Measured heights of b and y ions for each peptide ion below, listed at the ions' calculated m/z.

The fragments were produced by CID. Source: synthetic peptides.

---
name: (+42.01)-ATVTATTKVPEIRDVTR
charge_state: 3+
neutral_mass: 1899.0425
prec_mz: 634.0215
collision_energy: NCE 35
peaks:
  215.103: 30  # b2
  314.171: 50  # b3
  375.235: 60  # y3
  380.227: 290  # y6²⁺
  415.219: 50  # b4
  486.256: 10  # b5
  490.262: 30  # y4
  493.275: 100  # y8²⁺
  542.809: 80  # y9²⁺
  587.304: 20  # b6
  606.857: 150  # y10²⁺
  627.851: 10  # b12²⁺
  657.380: 180  # y11²⁺
  707.904: 440  # y12²⁺
  743.423: 450  # y13²⁺
  759.447: 10  # y6
  763.415: 60  # b14²⁺
  793.947: 999  # y14²⁺
  843.481: 140  # y15²⁺
  863.473: 20  # b16²⁺
  894.005: 10  # y16²⁺
  915.515: 30  # b9
  1141.610: 60  # b11

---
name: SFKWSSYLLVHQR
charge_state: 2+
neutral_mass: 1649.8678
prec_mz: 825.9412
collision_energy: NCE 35
peaks:
  303.178: 114  # y2
  363.203: 57  # b3
  383.240: 45  # y6²⁺
  440.236: 568  # y3
  443.708: 34  # b7²⁺
  500.250: 136  # b8²⁺
  508.288: 57  # y8²⁺
  539.305: 488  # y4
  549.282: 352  # b4
  556.792: 23  # b9²⁺
  606.327: 79  # b10²⁺
  636.314: 170  # b5
  644.844: 136  # y10²⁺
  652.389: 454  # y5
  674.856: 57  # b11²⁺
  708.891: 375  # y11²⁺
  723.346: 91  # b6
  738.885: 79  # b12²⁺
  765.473: 500  # y6
  782.425: 545  # y12²⁺
  886.409: 79  # b7
  928.536: 227  # y7
  999.493: 159  # b8
  1015.568: 431  # y8
  1102.600: 999  # y9
  1112.578: 227  # b9
  1211.646: 295  # b10
  1288.680: 624  # y10
  1348.705: 216  # b11
  1416.775: 23  # y11
  1476.763: 91  # b12

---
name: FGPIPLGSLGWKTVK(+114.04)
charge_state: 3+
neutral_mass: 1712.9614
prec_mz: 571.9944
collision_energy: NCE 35
peaks:
  205.097: 20  # b2
  261.156: 70  # y1
  302.150: 20  # b3
  360.224: 20  # y2
  388.227: 40  # y5²⁺
  415.234: 100  # b4
  416.737: 40  # y6²⁺
  461.272: 20  # y3
  545.306: 20  # y9²⁺
  589.367: 30  # y4
  625.371: 20  # b6
  650.375: 999  # y11²⁺
  677.880: 10  # b13²⁺
  706.917: 20  # y12²⁺
  727.414: 50  # b14²⁺
  755.443: 220  # y13²⁺
  769.424: 30  # b8
  775.446: 50  # y5
  783.954: 90  # y14²⁺
  832.468: 90  # y6
  882.508: 10  # b9

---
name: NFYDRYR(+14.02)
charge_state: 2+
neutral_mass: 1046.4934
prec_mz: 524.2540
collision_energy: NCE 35
peaks:
  189.135: 300  # y1
  262.119: 375  # b2
  312.167: 50  # y4²⁺
  352.198: 350  # y2
  393.698: 250  # y5²⁺
  425.182: 200  # b3
  430.190: 50  # b6²⁺
  467.233: 400  # y6²⁺
  508.299: 999  # y3
  540.209: 200  # b4
  623.326: 75  # y4
  696.310: 275  # b5
  786.389: 200  # y5
  859.373: 400  # b6

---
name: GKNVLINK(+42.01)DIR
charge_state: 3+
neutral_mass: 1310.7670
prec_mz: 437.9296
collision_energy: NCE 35
peaks:
  175.119: 40  # y1
  186.124: 40  # b2
  256.663: 50  # b5²⁺
  287.171: 40  # y4²⁺
  288.203: 60  # y2
  300.167: 20  # b3
  313.205: 230  # b6²⁺
  344.193: 999  # y5²⁺
  370.227: 50  # b7²⁺
  399.235: 100  # b4
  400.735: 509  # y6²⁺
  403.230: 260  # y3
  455.279: 100  # b8²⁺
  457.277: 200  # y7²⁺
  506.811: 20  # y8²⁺
  512.319: 410  # b5
  563.833: 60  # y9²⁺
  569.335: 40  # b10²⁺
  573.336: 160  # y4
  625.403: 390  # b6
  687.378: 360  # y5
  739.446: 20  # b7
  800.462: 50  # y6

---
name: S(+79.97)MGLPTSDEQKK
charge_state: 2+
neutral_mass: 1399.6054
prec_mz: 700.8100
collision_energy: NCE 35
peaks:
  275.208: 20  # y2
  299.046: 110  # b2
  356.068: 260  # b3
  367.688: 10  # y6²⁺
  403.266: 40  # y3
  466.738: 280  # y8²⁺
  469.152: 60  # b4
  523.280: 150  # y9²⁺
  532.309: 110  # y4
  551.791: 539  # y10²⁺
  617.311: 470  # y11²⁺
  627.757: 30  # b11²⁺
  647.336: 60  # y5
  667.252: 20  # b6
  734.368: 60  # y6
  835.416: 30  # y7
  869.311: 30  # b8
  932.468: 999  # y8
  1045.552: 60  # y9
  1102.574: 10  # y10
  1254.507: 30  # b11

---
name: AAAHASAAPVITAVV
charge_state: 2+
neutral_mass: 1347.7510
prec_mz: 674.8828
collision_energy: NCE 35
peaks:
  217.155: 10  # y2
  389.239: 10  # y4
  502.324: 10  # y5
  531.291: 60  # b12²⁺
  566.809: 260  # b13²⁺
  616.343: 999  # b14²⁺
  651.321: 50  # b8
  698.445: 40  # y7
  847.442: 30  # b10
  960.526: 60  # b11
  1061.574: 20  # b12
  1132.611: 50  # b13

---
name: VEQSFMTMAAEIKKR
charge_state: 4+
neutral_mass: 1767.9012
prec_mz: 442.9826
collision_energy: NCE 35
peaks:
  175.119: 33  # y1
  216.158: 11  # y3²⁺
  229.118: 133  # b2
  272.700: 78  # y4²⁺
  316.188: 67  # y8³⁺
  349.871: 289  # y9³⁺
  357.177: 22  # b3
  372.740: 44  # y6²⁺
  393.551: 155  # y10³⁺
  408.259: 333  # y7²⁺
  431.309: 22  # y3
  473.779: 433  # y8²⁺
  514.271: 100  # y13³⁺
  524.303: 999  # y9²⁺
  557.285: 33  # y14³⁺
  589.823: 311  # y10²⁺
  591.277: 278  # b5
  722.318: 55  # b6
  823.365: 22  # b7

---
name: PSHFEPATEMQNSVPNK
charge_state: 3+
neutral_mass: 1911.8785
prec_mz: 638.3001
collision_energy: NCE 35
peaks:
  261.156: 30  # y2
  322.151: 10  # b3
  358.208: 819  # y3
  383.680: 10  # b7²⁺
  393.709: 20  # y7²⁺
  434.203: 10  # b8²⁺
  457.277: 70  # y4
  459.229: 40  # y8²⁺
  498.725: 50  # b9²⁺
  523.750: 30  # y9²⁺
  544.309: 70  # y5
  564.245: 100  # b10²⁺
  574.274: 60  # y10²⁺
  598.262: 80  # b5
  628.274: 200  # b11²⁺
  658.352: 160  # y6
  685.296: 80  # b12²⁺
  695.315: 10  # b6
  728.812: 130  # b13²⁺
  766.352: 30  # b7
  778.346: 999  # b14²⁺
  786.410: 110  # y7
  826.872: 40  # b15²⁺
  867.400: 20  # b8
  883.894: 110  # b16²⁺
  908.420: 40  # y16²⁺
  917.451: 40  # y8
  996.442: 50  # b9

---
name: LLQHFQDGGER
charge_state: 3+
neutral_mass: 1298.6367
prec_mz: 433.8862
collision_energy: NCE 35
peaks:
  227.175: 333  # b2
  361.183: 55  # y3
  384.214: 111  # b6²⁺
  404.683: 74  # y7²⁺
  418.204: 185  # y4
  441.727: 55  # b7²⁺
  470.238: 19  # b8²⁺
  473.212: 130  # y8²⁺
  492.293: 37  # b4
  533.231: 278  # y5
  537.242: 999  # y9²⁺
  593.784: 666  # y10²⁺
  639.361: 55  # b5
  661.290: 37  # y6
  808.358: 55  # y7

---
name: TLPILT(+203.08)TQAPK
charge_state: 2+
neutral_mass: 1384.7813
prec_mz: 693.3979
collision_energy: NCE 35
peaks:
  215.139: 20  # b2
  244.166: 20  # y2
  315.203: 10  # y3
  425.276: 10  # b4
  538.360: 30  # b5
  544.309: 20  # y5
  586.332: 999  # y9²⁺
  848.436: 50  # y6
  961.520: 30  # y7
  1171.657: 50  # y9